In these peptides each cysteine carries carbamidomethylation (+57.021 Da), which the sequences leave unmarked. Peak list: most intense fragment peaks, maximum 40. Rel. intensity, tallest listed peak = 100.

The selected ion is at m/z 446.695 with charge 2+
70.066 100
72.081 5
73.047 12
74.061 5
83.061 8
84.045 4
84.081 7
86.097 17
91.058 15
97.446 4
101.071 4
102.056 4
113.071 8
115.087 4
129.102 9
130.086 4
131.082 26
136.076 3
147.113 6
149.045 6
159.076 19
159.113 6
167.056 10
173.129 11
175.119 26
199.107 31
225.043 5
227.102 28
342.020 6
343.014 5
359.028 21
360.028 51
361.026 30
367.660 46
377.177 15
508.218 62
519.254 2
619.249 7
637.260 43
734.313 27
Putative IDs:
  ASPEMSDR [0.99]
Mods: none
Bonds covered: 5 of 7
From protein: ELKS/Rab6-interacting/CAST family member 1 (Erc1, Q99MI1)
Observed mass: 891.375 Da
Stretches of unproven order: A1-S2, S6-D7
Labelled peaks:
P immonium	70.066
E-H2O immonium	84.045
E immonium	102.056
a2	131.082
b2	159.076
y1	175.119
int PE-CO	199.107
int PE	227.102
y6++	367.660
y3	377.177
y4	508.218
y5-H2O	619.249
y5	637.260
y6	734.313

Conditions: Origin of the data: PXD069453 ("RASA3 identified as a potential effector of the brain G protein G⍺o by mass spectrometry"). Species: Mus musculus. The digestion used trypsin. Measured on Q Exactive Plus (HCD).